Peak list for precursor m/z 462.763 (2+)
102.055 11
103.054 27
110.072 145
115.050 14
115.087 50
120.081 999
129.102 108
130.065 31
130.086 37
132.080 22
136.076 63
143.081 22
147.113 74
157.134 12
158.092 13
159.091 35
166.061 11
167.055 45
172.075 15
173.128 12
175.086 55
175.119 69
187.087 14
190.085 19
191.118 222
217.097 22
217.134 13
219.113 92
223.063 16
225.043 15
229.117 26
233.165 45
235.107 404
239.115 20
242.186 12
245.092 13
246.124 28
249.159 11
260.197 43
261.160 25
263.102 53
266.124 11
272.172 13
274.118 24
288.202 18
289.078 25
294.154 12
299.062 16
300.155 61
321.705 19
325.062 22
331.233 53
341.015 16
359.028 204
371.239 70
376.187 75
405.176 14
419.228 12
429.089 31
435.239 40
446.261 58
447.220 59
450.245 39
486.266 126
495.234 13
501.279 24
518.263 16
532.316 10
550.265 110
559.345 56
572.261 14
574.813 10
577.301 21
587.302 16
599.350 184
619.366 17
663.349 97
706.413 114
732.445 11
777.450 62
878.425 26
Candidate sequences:
#1 FAFLDALK (99%)
PTMs: none; Molecular formula: C46H69N9O11; Calculated mass: 923.5117 Da; Bonds covered: 7 of 7; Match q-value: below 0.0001; Protein match: ATPase family AAA domain-containing protein 3A homolog (bor, Q9VEX6); Organism: Drosophila melanogaster; Neutral mass: 923.511 Da
Fragment assignments: immonium F (120.081), y(1)-H2O (129.102), y(1)-NH3 (130.086), y(1) (147.113), a(2) (191.118), b(2) (219.113), y(2)-H2O (242.186), y(2) (260.197), int. LDA (300.155), y(3) (331.233), int. FLD (376.187), y(4) (446.261), int. AFLD (447.220), y(5) (559.345), y(6) (706.413), y(7) (777.450)

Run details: Biological source: Drosophila melanogaster. The proteins were cleaved with trypsin. Note that the data were acquired on Q Exactive with HCD fragmentation.